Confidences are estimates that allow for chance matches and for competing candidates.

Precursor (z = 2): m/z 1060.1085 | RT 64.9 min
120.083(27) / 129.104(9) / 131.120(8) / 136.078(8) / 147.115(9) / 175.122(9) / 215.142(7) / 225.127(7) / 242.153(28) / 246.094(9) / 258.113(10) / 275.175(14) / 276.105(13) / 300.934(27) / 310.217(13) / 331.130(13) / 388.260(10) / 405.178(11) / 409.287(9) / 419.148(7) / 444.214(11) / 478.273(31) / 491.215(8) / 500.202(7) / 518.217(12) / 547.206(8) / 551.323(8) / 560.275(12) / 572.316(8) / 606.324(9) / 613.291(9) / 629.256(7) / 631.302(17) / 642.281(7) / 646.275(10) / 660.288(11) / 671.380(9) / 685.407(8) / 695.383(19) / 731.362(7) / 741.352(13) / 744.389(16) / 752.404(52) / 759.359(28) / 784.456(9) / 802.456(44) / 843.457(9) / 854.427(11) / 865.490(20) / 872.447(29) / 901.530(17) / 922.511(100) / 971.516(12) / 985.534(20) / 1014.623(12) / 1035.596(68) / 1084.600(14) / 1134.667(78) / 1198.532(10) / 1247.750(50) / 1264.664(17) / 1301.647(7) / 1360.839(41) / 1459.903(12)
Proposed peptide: IQSDSEVLIVIGIGGSYLGAK
Est. probability: 0.90
Close rivals: none
Mods: none | Molecular formula: C95H159N23O31 | Theoretical neutral mass: 2118.1572 Da | Mass error: +21.3 ppm | Bond coverage: 15 of 20 | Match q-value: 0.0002 | From protein: Glucose-6-phosphate isomerase (pgi, A0AAW9K0W1) | Protein positions: 69-89 | Taxon: Carnobacterium maltaromaticum | Neutral mass: 2118.202 Da | Order taken from the database: I1-Q2, S3-D4, S5-E6, G15-S16, G19-A20
Ion assignments: 129.104 (y_1-H2O), 136.078 (imm(Y)), 147.115 (y_1), 225.127 (b_2-NH3), 242.153 (b_2), 275.175 (y_3), 331.130 (int. QSD), 388.260 (y_4), 419.148 (int. SDSE), 444.214 (b_4), 551.323 (y_5), 642.281 (b_6-H2O), 660.288 (b_6), 695.383 (y_7), 731.362 (a_7), 741.352 (b_7-H2O), 752.404 (y_8), 759.359 (b_7), 854.427 (b_8-H2O), 865.490 (y_9), 872.447 (b_8), 922.511 (y_10), 985.534 (b_9), 1035.596 (y_11), 1084.600 (b_10), 1134.667 (y_12), 1247.750 (y_13), 1360.839 (y_14), 1459.903 (y_15)

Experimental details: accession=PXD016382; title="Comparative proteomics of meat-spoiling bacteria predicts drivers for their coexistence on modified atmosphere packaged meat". Sample details: material: bacterial cells; medium: meat simulation medium; time: exponential growth phase. Digestion was done with trypsin. Peptides were fragmented with HCD and the spectra were recorded on Q Exactive HF-X.